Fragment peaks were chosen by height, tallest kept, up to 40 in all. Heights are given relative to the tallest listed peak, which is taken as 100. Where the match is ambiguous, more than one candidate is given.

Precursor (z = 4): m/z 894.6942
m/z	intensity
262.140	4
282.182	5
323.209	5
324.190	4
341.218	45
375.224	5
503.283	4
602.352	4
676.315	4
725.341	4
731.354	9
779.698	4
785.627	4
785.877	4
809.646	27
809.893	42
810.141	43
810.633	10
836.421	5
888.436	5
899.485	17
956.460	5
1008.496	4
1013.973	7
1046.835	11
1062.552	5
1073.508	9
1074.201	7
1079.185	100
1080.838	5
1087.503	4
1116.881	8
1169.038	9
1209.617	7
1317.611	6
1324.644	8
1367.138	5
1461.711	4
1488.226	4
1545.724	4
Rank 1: NLIPPAFRPLM(diox)YDEQSPIHDFYPAEVQLDK - 0.35
Fragment ions: y2 = 262.140; y3 = 375.224; y4 = 503.283; y5 = 602.352; y8 = 899.485; y9 = 1062.552; y10 = 1209.617; y11 = 1324.644; y12 = 1461.711; y12^2 = 731.354; y14^2 = 836.421; y17^2 = 1008.496; y26^3 = 1046.835; y27^3 = 1079.185; y27^4 = 809.646; y28^3 = 1116.881; b3 = 341.218; b3-H2O = 323.209; b3-NH3 = 324.190; y27^4 isotope = 809.893; y27^4 2nd isotope = 810.141

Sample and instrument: The sample originates from Saccharomyces cerevisiae. The study asks how nucleocytoplasmic shuttling of the yeast mRNA decay factor Xrn1, imported by the karyopherin Kap120 through two nuclear localization sequences, controls mRNA synthesis and decay. Proteomics runs profile the interactome of FLAG-tagged Xrn1 purified from yeast. Sample conditions: treatment: anti-FLAG pull-down (bait Xrn1-FLAG); extract: SDS-PAGE in-gel tryptic digest. Protein cleavage by trypsin. Instrument = Q Exactive; fragmentation = HCD.